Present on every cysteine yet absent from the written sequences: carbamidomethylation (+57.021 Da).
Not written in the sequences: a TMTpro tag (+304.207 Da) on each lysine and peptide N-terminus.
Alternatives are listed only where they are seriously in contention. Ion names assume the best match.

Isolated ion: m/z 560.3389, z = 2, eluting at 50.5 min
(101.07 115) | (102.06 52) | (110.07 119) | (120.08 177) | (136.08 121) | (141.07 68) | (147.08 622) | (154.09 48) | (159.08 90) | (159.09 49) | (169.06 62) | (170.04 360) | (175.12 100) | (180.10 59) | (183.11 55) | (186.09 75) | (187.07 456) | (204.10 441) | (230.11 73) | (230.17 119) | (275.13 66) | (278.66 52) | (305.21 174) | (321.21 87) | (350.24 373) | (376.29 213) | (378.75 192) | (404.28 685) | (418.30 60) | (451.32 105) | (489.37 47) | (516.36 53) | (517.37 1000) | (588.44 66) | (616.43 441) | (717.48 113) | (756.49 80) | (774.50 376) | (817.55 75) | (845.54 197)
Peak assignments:
ion	m/z
y1	147.08
y2	204.10
y3	275.13
b1	404.28
b2	517.37
b3	616.43
b4	717.48
b5	774.50
b6	845.54
y2-H2O	186.09
y2-NH3	187.07
b5-H2O	756.49
a1	376.29
a2	489.37
a3	588.44
a6	817.55
int(TG-H2O)	141.07
int(TG)	159.08
int(TGA)	230.11
immonium Q	101.07
intact tag	305.21
Rank 1: VLVTGAAGQ - 99%
Mods: only the fixed ones; Elemental formula: C43[13C]7H87N11[15N]2O15; Precursor error: +1.1 ppm; Intensity explained: 71%; Backbone bonds with an ion: 8 of 8; Protein match: Malate dehydrogenase, cytoplasmic (MDH1, P40925); Position in protein: 7-15; Species: Homo sapiens; Neutral mass: 1118.663 Da; Order taken from the database: none

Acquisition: The sample was sourced from Homo sapiens. Conditions of this sample: strain: PC3; fraction: 12. Digestion: trypsin. Instrument used: Q Exactive. Fragmentation used: HCD.